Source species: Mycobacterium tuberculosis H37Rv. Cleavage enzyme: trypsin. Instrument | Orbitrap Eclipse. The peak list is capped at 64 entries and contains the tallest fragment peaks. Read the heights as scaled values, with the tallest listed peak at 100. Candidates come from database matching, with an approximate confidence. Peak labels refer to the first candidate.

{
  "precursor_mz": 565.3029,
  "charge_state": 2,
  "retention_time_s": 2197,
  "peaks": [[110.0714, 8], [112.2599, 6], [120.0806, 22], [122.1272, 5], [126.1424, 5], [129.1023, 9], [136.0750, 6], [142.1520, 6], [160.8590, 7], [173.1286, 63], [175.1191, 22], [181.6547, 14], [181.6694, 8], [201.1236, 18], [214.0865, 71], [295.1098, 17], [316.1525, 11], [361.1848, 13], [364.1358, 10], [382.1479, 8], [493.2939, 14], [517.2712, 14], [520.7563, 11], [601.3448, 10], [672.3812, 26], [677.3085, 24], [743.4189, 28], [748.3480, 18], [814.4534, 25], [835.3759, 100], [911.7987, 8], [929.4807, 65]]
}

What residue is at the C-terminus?
Arginine, i.e. R.

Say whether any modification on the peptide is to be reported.
No modifications to list.

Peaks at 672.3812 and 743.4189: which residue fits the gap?
The interval measures 71.0377 and matches alanine (A), residue mass 71.0371.

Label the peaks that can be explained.
175.1191 [y1], 601.3448 [y5], 672.3812 [y6], 743.4189 [y7], 814.4534 [y8], 929.4807 [y9], 201.1236 [b2], 316.1525 [b3], 173.1286 [a2]

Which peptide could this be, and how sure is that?
TVDAAAQAVQR
Match confidence: secure, 99%
Other candidates: nothing close
Looks chimeric with: FM[+15.9949]SAC[+57.0215]GVADR, 2+, precursor 565.24. Ions: 295.1098 [b2], 361.1848 [y3], 517.2712 [y5], 677.3085 [y6], 835.3759 [y8]